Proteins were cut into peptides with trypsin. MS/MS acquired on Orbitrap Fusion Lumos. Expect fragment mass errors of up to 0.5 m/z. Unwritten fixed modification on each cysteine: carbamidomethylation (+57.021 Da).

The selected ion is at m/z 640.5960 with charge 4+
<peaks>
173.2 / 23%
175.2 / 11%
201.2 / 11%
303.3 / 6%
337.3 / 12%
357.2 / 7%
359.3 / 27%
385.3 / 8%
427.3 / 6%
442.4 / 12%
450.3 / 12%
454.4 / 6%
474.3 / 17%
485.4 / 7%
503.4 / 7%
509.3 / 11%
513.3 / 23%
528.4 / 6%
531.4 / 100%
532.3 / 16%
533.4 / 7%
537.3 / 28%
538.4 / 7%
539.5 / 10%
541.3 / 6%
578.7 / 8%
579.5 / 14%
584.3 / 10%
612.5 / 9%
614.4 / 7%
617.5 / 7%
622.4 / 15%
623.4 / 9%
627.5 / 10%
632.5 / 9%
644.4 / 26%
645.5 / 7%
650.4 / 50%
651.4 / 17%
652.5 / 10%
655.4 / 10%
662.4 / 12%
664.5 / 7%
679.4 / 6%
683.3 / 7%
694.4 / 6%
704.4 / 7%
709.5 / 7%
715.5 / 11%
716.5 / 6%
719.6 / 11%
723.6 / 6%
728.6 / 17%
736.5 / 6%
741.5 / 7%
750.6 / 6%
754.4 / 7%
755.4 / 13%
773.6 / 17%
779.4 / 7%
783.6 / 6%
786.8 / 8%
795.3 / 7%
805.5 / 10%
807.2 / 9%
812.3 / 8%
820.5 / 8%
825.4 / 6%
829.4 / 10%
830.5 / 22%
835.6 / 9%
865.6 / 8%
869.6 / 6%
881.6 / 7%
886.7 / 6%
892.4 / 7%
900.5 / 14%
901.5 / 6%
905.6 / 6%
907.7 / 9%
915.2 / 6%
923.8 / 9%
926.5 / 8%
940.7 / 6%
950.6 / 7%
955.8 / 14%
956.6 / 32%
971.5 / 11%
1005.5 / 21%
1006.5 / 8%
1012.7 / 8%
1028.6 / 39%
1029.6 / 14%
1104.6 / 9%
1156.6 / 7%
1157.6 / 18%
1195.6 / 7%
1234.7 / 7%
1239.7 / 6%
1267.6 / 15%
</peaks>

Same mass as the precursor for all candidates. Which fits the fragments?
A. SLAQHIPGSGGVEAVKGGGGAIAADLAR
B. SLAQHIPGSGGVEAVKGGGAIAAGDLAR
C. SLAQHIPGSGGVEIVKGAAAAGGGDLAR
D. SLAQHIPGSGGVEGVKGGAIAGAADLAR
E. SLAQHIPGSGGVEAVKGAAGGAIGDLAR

Candidate E: SLAQHIPGSGGVEAVKGAAGGAIGDLAR.

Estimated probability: 99%
Peak labels:
- y1, 175.2
- y3, 359.3
- y4, 474.3
- y5, 531.4
- y6, 644.4
- y7, 715.5
- y9, 829.4
- y10, 900.5
- y11, 971.5
- y12, 1028.6
- y13, 1156.6
- y16(2+), 728.6
- y22(2+), 955.8
- b2, 201.2
- b5, 537.3
- b6, 650.4
- b11, 1005.5
- b11(2+), 503.4
- b12, 1104.6
- b13(2+), 617.5
- b18(2+), 830.5
- b26(2+), 1157.6
- y8-18, 754.4
- b6-18, 632.5
- a2, 173.2
- a5, 509.3
- a6, 622.4
- y5 iso1, 532.3
- b5 iso1, 538.4
- y6 iso1, 645.5
- b6 iso1, 651.4
- y7 iso1, 716.5
- y10 iso1, 901.5
- b11 iso1, 1006.5
- y12 iso1, 1029.6